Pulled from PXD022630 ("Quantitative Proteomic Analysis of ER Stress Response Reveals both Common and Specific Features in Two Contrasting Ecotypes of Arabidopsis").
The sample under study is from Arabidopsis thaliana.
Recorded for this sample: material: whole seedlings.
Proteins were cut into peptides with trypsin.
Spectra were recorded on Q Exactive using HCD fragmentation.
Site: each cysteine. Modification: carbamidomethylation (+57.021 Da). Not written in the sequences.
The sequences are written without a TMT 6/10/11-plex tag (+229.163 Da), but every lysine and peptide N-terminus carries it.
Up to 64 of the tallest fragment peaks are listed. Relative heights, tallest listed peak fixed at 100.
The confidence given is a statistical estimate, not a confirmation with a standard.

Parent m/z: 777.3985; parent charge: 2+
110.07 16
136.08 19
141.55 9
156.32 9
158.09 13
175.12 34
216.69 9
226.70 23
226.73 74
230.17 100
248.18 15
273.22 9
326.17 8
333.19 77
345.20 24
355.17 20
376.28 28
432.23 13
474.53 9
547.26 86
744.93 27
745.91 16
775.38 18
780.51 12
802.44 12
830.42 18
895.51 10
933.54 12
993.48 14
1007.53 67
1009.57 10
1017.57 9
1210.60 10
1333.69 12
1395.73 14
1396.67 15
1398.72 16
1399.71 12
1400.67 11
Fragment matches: [(175.12, "y1 +R"), (333.19, "y3 +GT"), (1007.53, "y9"), (345.20, "b1 +D"), (432.23, "b2 +S"), (547.26, "b3 +D"), (830.42, "b6 +PSV"), (993.48, "b7 +Y"), (158.09, "y1-NH3"), (136.08, "Y immonium"), (230.17, "cleaved tag")]
Best hit: DSDPSVYLDGTR (prob. 0.99)
Share of listed intensity explained: 51%
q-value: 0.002
Order not shown by the fragments: P4-V6, L8-D9, G10-T11